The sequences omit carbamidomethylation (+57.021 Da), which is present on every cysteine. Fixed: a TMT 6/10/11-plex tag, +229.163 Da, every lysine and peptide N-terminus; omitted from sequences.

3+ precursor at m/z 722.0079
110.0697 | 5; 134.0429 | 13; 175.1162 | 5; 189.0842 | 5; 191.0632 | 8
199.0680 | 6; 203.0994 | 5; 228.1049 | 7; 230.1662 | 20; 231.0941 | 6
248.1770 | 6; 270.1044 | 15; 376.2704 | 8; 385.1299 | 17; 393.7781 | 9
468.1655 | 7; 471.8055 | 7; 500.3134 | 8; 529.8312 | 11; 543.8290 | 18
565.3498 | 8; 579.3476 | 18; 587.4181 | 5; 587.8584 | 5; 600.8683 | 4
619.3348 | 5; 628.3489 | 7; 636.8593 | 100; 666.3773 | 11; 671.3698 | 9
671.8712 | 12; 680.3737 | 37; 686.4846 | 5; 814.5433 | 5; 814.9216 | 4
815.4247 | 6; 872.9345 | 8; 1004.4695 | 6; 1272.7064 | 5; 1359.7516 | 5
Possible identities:
#1 KVQQGSADSPGDDTEGD	very strong
Calculated monoisotopic mass: 2163.0333 Da; Mass error: -14.5 ppm; Bond coverage: 12 of 16; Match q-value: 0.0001; Protein match: TELO2-interacting protein 2 (Tti2, Q8BGV4); Observed mass: 2163.002 Da
Peak identities: y1 at 134.0429, y2 at 191.0632, b1 at 587.4181, b2 at 686.4846, b3 at 814.5433, b4^2 at 471.8055, b5^2 at 500.3134, b6^2 at 543.8290, b7^2 at 579.3476, b8 at 1272.7064, b8^2 at 636.8593, b9 at 1359.7516, b9^2 at 680.3737, b12^2 at 814.9216, b8-NH3^2 at 628.3489, b9-H2O^2 at 671.3698, internal TE-CO at 203.0994, internal TE at 231.0941, internal PGD at 270.1044, internal PGDD at 385.1299, tag ion at 230.1662, b9-H2O^2 M+1 at 671.8712, b12^2 M+1 at 815.4247

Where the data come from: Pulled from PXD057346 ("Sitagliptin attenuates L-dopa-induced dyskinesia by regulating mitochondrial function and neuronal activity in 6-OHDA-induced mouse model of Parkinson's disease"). The sample was obtained from Mus musculus. The sample: run type: fraction series; material: striatum; mixed conditions: vehicle + L-dopa and sitagliptin + L-dopa; fraction: fraction 01. Digestion of the proteins employed trypsin. Tandem mass spectra were obtained on Orbitrap Exploris 240 by means of HCD fragmentation.